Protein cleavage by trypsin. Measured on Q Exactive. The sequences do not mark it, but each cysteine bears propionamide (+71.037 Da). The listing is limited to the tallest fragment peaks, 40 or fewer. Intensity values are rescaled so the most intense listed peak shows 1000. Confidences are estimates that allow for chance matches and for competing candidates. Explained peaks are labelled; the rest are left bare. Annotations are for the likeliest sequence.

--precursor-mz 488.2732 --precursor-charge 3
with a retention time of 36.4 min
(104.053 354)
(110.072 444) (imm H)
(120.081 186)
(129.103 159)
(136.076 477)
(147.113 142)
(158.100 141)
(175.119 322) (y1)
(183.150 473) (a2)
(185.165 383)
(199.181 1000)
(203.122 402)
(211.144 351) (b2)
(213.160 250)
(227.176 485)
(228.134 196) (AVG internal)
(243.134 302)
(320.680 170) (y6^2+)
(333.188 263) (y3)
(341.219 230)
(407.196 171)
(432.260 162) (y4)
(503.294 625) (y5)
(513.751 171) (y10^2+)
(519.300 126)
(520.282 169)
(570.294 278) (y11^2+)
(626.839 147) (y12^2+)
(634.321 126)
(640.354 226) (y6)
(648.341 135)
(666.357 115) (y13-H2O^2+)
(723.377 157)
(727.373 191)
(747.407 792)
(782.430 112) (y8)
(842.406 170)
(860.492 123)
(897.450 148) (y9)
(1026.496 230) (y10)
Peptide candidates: {"LPLIEDAAHAVGTR": 0.99}
Elemental formula: C64H107N19O20 | Bonds covered: 10 of 13 | Residues the ladder does not order: L1-P2, G12-T13